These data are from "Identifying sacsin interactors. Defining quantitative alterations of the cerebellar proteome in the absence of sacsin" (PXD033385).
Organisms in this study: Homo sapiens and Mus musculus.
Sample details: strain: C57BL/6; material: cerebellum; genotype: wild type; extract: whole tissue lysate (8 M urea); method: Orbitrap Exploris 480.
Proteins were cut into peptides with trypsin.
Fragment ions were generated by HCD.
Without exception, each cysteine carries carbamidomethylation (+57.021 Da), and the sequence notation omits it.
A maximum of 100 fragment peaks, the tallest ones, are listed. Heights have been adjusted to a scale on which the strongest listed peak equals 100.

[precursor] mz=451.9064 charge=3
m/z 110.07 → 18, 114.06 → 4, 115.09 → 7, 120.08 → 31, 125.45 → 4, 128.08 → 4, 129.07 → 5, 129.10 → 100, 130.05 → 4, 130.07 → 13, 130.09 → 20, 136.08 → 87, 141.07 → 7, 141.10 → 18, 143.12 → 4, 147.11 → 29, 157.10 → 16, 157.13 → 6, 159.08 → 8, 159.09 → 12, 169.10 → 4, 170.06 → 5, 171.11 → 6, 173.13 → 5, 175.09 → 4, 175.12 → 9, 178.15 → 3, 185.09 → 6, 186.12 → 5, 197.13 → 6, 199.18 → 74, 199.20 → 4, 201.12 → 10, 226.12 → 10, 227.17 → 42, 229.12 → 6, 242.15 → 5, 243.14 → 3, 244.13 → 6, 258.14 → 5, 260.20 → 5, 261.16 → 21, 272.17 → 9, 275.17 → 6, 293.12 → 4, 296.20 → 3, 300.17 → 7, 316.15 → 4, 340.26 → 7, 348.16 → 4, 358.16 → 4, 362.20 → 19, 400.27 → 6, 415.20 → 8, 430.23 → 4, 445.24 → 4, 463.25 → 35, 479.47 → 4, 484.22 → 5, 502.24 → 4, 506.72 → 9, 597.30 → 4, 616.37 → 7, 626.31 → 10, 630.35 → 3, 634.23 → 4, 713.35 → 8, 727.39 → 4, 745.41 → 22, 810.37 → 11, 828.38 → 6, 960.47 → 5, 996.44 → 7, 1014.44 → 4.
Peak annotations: 147.11 y1 +K; 261.16 y2 +N; 362.20 y3 +T; 463.25 y4 +T; 626.31 y5 +Y; 713.35 y6 +S; 828.38 y7 +D; 1014.44 y8 +W; 227.17 b2 +LI; 340.26 b3 +I; 129.10 y1-H2O; 130.09 y1-NH3; 243.14 y2-H2O; 244.13 y2-NH3; 445.24 y4-H2O; 810.37 y7-H2O; 996.44 y8-H2O; 199.18 a2; 272.17 int. IW-CO; 300.17 int. IW; 415.20 int. IWD; 136.08 imm. Y; 159.09 imm. W
Peptide: LIIWDSYTTNK
Probability correct: 99%
Calculated mass: 1352.6976 Da | Mass error: -0.2 ppm | Explained intensity: 60% | Backbone bonds with an ion: 9 of 10 | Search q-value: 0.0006 | Precursor neutral mass: 1352.697 Da